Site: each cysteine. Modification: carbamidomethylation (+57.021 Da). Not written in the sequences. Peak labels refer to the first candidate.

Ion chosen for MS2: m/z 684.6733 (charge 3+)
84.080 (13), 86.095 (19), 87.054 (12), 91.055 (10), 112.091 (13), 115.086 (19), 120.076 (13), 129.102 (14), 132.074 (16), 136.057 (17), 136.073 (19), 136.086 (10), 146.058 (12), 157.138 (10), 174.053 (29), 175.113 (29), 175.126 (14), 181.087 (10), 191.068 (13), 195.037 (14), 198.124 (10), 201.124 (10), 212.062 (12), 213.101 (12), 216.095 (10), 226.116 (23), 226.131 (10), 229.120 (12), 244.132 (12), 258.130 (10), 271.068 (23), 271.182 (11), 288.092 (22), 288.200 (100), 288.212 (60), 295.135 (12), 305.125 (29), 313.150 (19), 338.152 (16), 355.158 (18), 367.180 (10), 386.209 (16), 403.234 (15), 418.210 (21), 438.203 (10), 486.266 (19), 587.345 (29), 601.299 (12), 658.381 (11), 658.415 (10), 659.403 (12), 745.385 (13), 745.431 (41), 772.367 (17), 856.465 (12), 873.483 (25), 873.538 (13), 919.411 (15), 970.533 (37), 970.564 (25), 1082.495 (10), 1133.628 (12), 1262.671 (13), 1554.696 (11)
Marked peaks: 84.08 Imm-K-NH3, 86.10 Imm-L/I, 87.05 a1, 136.07 Imm-Y, 288.09 b2-NH3, 288.20 y2, 305.13 b2, 313.15 internal PQS, 386.21 y3-NH3, 403.23 y3, 418.21 b3, 587.35 y5, 658.38 y6, 745.43 y7, 772.37 b6-H2O, 856.47 y8-NH3, 873.48 y8, 919.41 b7, 970.53 y9, 1082.50 b8
Plausible peptides:
1. NW(+3.99)IDKEEYPQSAAIDLR [90%]
Molecular formula: C90H138N24O31 | Monoisotopic mass: 2050.9960 Da | Share of listed intensity explained: 42% | Order not fixed by the main ion series: N1-W2, D4-E7, A13-I14, L16-R17

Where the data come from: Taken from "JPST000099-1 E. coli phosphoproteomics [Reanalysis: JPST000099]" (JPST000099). The sample derives from Escherichia coli. Experimental condition: extract: phosphopeptide enrichment. Digested with trypsin. Acquisition instrument: TripleTOF 5600.